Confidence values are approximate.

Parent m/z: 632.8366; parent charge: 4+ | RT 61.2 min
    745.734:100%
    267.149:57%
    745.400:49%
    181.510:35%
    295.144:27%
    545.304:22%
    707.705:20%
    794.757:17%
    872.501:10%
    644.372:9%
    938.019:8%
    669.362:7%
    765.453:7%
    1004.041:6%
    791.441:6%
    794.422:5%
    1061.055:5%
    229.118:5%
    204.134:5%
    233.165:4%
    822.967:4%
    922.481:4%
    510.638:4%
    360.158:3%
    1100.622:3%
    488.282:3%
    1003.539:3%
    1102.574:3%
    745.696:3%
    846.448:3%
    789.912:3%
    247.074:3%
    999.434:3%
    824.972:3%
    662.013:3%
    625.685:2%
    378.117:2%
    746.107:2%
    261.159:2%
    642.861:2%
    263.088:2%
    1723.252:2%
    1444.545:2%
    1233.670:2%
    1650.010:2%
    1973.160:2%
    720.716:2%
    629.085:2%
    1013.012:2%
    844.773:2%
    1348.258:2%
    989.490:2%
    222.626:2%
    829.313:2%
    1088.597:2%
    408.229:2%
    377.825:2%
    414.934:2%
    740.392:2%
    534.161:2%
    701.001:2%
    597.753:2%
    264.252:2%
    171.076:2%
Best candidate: FFLDMMVDLRKPIMFVGGAGVGK
Chance of being right: 99%
Modifications: none; Chemical formula: C117H186N28O28S3; Calculated mass: 2527.3154 Da; Precursor error: +0.8 ppm; Matched intensity: 77%; Bonds covered: 14 of 22; Observed mass: 2527.317 Da; Stretches of unproven order: L9-I13, G18-V21, G22-K23
Interpreted peaks:
204.134 y2
229.118 int. LD
233.165 int. FL-CO
247.074 int. DM
261.159 int. FL
263.088 int. MM
267.149 a2
295.144 b2
360.158 int. LDM
378.117 int. DMM
408.229 b3
488.282 y6
510.638 y15(3+)
545.304 y7
625.685 y18(3+)
644.372 y8
662.013 b16(3+)
669.362 y19(3+)
707.705 y20(3+)
745.400 y21(3+)
745.734 y21(3+) 13C
765.453 y15(2+)
791.441 y9
794.422 y22(3+)
822.967 y16(2+)
872.501 y17(2+)
922.481 y10
938.019 y18(2+)
999.434 b8
1003.539 y19(2+)
1004.041 y19(2+) 13C
1061.055 y20(2+)

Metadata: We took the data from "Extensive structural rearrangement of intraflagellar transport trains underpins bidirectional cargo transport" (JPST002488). Material from Chlamydomonas reinhardtii was analysed. Recorded for this sample: strain: CC-4422 (dhc1b-3, mt+); genotype: dhc1b-3 temperature-sensitive dynein-2 heavy chain mutant; material: cilia; treatment: 34 °C for 10 hours, in situ DSSO cross-linking; medium: Tris-acetate-phosphate (TAP); extract: DSSO cross-linked peptides, size exclusion chromatography fraction; fraction: SEC A4. The proteins had been digested by trypsin. Instrument used: Orbitrap Eclipse.